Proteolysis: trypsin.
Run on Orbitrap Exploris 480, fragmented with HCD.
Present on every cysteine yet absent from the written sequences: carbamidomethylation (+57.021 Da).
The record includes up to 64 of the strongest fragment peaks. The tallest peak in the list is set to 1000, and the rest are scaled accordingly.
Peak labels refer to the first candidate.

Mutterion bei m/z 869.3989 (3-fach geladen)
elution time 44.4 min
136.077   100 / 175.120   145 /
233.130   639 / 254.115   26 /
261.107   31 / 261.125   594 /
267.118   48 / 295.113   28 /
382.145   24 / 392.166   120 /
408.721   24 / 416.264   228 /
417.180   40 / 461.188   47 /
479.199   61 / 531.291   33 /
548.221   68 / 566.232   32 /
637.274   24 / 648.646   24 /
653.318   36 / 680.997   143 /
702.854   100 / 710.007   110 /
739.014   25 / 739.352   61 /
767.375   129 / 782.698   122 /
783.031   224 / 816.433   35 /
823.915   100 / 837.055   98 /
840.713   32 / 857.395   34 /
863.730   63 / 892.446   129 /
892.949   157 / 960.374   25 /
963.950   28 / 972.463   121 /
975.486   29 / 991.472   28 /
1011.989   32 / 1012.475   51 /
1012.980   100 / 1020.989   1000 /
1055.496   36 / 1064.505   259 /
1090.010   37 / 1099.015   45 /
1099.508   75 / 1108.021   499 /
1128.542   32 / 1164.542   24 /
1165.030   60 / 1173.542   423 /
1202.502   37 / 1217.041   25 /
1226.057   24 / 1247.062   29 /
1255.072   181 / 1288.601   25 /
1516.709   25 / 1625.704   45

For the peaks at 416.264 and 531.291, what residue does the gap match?
The residue mass of aspartate (D) is 115.027, which matches the gap of 115.027.

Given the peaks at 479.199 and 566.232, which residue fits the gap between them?
They sit 87.033 apart, and that matches serine (S) (residue mass 87.032).

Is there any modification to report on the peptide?
No, none to report.

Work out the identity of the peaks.
136.077: immonium Y, 175.120: y1, 233.130: a2, 261.125: b2, 267.118: int(YM-CO), 295.113: int(YM), 382.145: int(YMS), 392.166: b3, 408.721: y7²⁺, 416.264: y4, 461.188: b4-H2O, 479.199: b4, 531.291: y5, 548.221: b5-H2O, 566.232: b5, 653.318: y11²⁺, 702.854: y12²⁺, 739.014: y19³⁺, 739.352: y19³⁺ iso1, 767.375: y13²⁺, 782.698: y20³⁺, 783.031: y20³⁺ iso1, 816.433: y7, 823.915: y14²⁺, 837.055: y21³⁺, 863.730: parent-NH3³⁺, 892.446: y15²⁺, 892.949: y15²⁺ iso1, 960.374: b8, 963.950: y16-NH3²⁺, 972.463: y16²⁺, 1011.989: y17-H2O²⁺, 1012.475: y17-NH3²⁺, 1012.980: y17-NH3²⁺ iso1, 1020.989: y17²⁺, 1055.496: y18-H2O²⁺, 1064.505: y18²⁺, 1099.015: y19-H2O²⁺, 1099.508: y19-NH3²⁺, 1108.021: y19²⁺, 1164.542: y20-H2O²⁺, 1165.030: y20-NH3²⁺, 1173.542: y20²⁺, 1202.502: b10, 1255.072: y21²⁺, 1288.601: y11-NH3, 1516.709: y13-NH3

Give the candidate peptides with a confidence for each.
{"PYMSSPCHIEVCLSEREDAVAR": 0.99}